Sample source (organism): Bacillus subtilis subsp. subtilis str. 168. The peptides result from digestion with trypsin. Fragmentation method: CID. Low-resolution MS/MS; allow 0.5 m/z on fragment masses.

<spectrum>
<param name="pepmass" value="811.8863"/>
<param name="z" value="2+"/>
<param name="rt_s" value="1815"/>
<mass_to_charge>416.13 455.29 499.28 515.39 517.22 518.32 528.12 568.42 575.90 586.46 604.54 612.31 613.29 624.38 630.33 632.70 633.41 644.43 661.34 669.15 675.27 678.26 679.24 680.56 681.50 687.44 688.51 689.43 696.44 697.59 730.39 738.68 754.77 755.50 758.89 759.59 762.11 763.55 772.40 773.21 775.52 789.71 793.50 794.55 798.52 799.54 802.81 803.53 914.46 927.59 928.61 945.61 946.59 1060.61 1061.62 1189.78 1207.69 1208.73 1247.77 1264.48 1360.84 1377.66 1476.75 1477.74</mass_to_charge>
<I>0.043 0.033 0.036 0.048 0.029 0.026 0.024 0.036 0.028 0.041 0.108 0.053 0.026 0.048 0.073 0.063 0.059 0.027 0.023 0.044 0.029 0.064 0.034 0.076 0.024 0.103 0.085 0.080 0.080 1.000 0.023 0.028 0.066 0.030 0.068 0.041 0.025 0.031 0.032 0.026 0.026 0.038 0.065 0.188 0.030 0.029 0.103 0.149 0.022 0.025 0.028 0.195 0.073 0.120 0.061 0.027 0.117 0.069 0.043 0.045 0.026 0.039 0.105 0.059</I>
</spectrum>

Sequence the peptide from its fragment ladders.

From precursor m/z 811.8863 and charge 2+, the neutral mass comes to 1621.758 Da.

Here is the y series, read from the C-terminus and starting from water plus a proton (19.018):
y(n) 515.39: +496.37 = an unassigned stretch
y(n) 586.46: +71.07 = A
y(n) 687.44: +100.98 = T
y(n) 945.61: +258.17 = a mass that would fit E + E
y(n) 1060.61: +115.00 = D
y(n) 1207.69: +147.08 = F
Delta (MH+ - last y): 415.08 = an unassigned stretch

The b ions, taken from the N-terminus, build up from a proton (1.007):
b(n) 416.13: +415.12 = an unassigned stretch
b(n) 678.26: +262.13 = tentatively D + F, or D + M(+15.99), or M + M, or V + Y, order unknown
b(n) 1264.48: +586.22 = an unassigned stretch
b(n) 1377.66: +113.18 = L/I
b(n) 1476.75: +99.09 = V
From: last b ion; to: whole peptide (MH+ - H2O); difference: 128.00 = K/Q

From b 1264.48, y 515.39 and the neutral mass: 156.10 = R

Partial sequence: <415.12>FD<258.17>TARLV(K/Q). I and L are not distinguished.

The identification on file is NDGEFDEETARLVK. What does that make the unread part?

NDGE accounts for the 415.12 gap (calc. 415.134).
EE accounts for the 258.17 gap (calc. 258.085).
Peptide mass: 1621.758 Da (calculated).

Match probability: 0.99
Fragment annotation: b4 416.13 | y4 515.39 | y5-H2O 568.42 | y5 586.46 | y10²⁺ 604.54 | b6-NH3 661.34 | b6 678.26 | b6+i 679.24 | y6 687.44 | y12²⁺ 697.59 | y7-H2O 798.52 | prec-H2O²⁺ 802.81 | y8-H2O 927.59 | y8-NH3 928.61 | y8 945.61 | y8+i 946.59 | y9 1060.61 | y9+i 1061.62 | y10 1207.69 | y10+i 1208.73 | b11 1264.48 | b12 1377.66 | b13 1476.75 | b13+i 1477.74